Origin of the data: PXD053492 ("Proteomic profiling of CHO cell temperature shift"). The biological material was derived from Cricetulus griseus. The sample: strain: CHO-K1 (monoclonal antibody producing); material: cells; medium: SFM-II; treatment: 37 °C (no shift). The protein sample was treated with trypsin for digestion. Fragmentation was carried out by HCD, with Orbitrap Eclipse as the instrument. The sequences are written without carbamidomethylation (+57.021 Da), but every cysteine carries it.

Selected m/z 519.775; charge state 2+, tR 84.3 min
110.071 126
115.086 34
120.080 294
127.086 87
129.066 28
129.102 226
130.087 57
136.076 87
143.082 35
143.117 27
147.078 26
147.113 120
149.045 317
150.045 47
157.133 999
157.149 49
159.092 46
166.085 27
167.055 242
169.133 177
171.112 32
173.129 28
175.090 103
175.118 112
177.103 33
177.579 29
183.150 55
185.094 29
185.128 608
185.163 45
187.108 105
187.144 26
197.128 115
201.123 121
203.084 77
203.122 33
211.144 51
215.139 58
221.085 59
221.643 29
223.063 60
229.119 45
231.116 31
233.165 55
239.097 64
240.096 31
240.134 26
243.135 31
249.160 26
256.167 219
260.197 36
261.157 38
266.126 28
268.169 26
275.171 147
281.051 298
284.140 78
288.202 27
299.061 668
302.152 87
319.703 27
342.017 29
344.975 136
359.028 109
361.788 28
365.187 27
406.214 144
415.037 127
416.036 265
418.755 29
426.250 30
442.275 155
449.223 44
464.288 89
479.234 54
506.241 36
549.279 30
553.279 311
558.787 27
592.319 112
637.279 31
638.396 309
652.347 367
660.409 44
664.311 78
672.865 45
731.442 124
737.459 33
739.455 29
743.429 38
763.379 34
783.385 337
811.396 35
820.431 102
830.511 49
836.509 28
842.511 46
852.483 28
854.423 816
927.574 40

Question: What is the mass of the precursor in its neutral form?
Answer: It comes to 1037.535 Da, via (m/z − 1.00728) × 2.

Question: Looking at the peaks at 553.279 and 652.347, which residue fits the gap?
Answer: It works out to 99.068, which fits valine (V) (residue mass 99.068).

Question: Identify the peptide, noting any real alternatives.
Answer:
#1 ALAMVFMGAK: 99%

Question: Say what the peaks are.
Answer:
| m/z | ion |
|---|---|
| 157.133 | a2 |
| 854.423 | y8 |
| 185.128 | b2 |
| 652.347 | y6 |
| 783.385 | y7 |
| 553.279 | y5 |
| 120.080 | imm. F |
| 129.102 | y1-H2O |
| 256.167 | b3 |
| 275.171 | y3 |
| 406.214 | y4 |
| 201.123 | y2-NH3 |
| 147.113 | y1 |
| 175.090 | internal-AM-CO |
| 302.152 | internal-AMV |
| 203.084 | internal-AM |
| 130.087 | y1-NH3 |
| 449.223 | internal-AMVF |
| 203.122 | internal-MV-CO |
| 231.116 | internal-MV |
| 129.066 | internal-GA |

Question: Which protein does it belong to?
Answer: Serpin B6 (LOC100760352, A0A8C2M7B0), residues 58 to 67; it is shared, with other genes numbering 1.

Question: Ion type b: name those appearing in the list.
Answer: b2 and b3.